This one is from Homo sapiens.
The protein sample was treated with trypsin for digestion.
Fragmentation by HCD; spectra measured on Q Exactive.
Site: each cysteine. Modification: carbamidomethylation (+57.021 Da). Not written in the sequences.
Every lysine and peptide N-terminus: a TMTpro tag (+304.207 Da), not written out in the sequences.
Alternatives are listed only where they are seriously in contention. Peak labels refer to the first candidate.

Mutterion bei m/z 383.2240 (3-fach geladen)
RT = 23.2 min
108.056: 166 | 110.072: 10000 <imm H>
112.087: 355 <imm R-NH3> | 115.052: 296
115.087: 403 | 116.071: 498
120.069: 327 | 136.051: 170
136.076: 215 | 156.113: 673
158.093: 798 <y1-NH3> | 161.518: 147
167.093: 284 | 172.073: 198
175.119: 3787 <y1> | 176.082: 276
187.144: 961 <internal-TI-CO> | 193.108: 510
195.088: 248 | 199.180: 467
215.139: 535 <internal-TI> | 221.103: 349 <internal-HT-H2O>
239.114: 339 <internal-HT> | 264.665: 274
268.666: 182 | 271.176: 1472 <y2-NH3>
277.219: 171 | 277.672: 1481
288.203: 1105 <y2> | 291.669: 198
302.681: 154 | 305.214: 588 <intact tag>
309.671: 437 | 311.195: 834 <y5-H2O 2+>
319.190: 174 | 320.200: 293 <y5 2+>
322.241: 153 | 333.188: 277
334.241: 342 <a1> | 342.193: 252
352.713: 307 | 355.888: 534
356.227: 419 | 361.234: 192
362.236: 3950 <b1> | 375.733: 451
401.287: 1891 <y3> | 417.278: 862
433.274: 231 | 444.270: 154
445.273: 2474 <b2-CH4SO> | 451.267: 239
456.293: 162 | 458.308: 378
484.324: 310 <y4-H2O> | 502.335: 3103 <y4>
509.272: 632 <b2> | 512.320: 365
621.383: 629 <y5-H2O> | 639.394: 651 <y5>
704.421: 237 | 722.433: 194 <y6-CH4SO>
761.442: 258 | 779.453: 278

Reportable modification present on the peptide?
Yes. Mods: oxidation on M2.

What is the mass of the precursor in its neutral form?
Evaluating 3 × (m/z − 1.00728) gives 1146.650 Da.

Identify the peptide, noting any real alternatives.
GM(+15.99)HTIIR 99%

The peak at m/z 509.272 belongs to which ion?
The ion b2 gives the peak at m/z 509.272; it corresponds to the first 2 residues (GM), charge 1+.

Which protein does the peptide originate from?
Uridine-cytidine kinase-like 1 (UCKL1, Q9NWZ5), residues 335 to 341.

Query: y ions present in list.
y1, y2, y3, y4 and y5.

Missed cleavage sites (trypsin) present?
Missed sites: 0.